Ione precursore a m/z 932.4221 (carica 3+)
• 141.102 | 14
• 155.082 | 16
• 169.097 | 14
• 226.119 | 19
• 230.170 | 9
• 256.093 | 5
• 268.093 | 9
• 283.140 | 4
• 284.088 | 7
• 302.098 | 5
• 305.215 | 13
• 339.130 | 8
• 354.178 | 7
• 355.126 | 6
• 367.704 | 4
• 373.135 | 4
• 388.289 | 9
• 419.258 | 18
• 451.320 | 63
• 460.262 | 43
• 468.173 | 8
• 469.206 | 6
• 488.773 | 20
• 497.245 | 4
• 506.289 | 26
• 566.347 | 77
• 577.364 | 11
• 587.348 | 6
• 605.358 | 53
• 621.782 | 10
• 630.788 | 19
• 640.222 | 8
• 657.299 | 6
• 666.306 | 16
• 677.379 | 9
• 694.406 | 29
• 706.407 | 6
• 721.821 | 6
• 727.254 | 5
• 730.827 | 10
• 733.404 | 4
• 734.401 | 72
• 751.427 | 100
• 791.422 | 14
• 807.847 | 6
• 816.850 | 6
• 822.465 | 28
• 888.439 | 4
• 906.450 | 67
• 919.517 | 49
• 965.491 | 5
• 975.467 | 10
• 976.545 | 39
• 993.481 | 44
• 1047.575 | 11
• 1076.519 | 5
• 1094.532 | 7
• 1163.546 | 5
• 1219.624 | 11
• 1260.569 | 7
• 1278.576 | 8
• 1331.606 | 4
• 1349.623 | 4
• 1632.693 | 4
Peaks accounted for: y1 +K[TMTpro] at 451.320 | y2 +D at 566.347 | y3 +Q at 694.406 | y4 +G at 751.427 | y5 +A at 822.465 | y6 +P at 919.517 | y6++ at 460.262 | y7 +G at 976.545 | y7++ at 488.773 | y8 +A at 1047.575 | y10 +GD at 1219.624 | b1 +[TMTpro]-N at 419.258 | b2 +S at 506.289 | b3 +V at 605.358 | b4 +E at 734.401 | b5 +G at 791.422 | b6 +D at 906.450 | b7 +S at 993.481 | b8 +T at 1094.532 | y3-NH3 at 677.379 | y4-NH3++ at 367.704 | b3-H2O at 587.348 | b6-H2O at 888.439 | b7-H2O at 975.467 | b8-H2O at 1076.519 | b9-H3PO4 at 1163.546 | b10-H3PO4 at 1278.576 | b11-H3PO4 at 1349.623 | a3 at 577.364 | a4 at 706.407 | a7 at 965.491 | int. PA-CO at 141.102 | int. GP at 155.082 | int. PA at 169.097 | int. AGP at 226.119 | int. GPAG at 283.140 | int. EGD-H2O at 284.088 | int. EGD at 302.098 | int. PAGQ at 354.178 | int. DAEG at 373.135 | int. PAGQD at 469.206 | intact tag at 305.215
Peptide matches:
1. [TMTpro]-NSVEGDSTS[Phospho]DAEGDAGPAGQDK[TMTpro]	high
Error: +0.6 ppm
Explained intensity: 85%
Bond coverage: 17 of 21
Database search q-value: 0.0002
Species: Homo sapiens
Order not fixed by the main ion series: S9-E12, G13-D14

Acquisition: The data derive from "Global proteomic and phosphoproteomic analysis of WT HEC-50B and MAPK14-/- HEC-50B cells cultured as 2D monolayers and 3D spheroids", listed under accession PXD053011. Derived from Homo sapiens. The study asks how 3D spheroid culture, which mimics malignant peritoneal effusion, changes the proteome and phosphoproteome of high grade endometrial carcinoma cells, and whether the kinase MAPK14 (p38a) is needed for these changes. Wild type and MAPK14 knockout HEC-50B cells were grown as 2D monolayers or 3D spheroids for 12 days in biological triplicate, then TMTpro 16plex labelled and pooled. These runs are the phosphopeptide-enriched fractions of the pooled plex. Sample details: strain: HEC-50B; material: cells; time: 12 days culture; extract: phosphopeptides (Fe-NTA enrichment); mixed conditions: wild type and MAPK14 knockout, 2D monolayer and 3D spheroid; fraction: 3. Peptides were produced with trypsin as the protease. The instrument in this experiment was Orbitrap Exploris 480; ions were fragmented by HCD.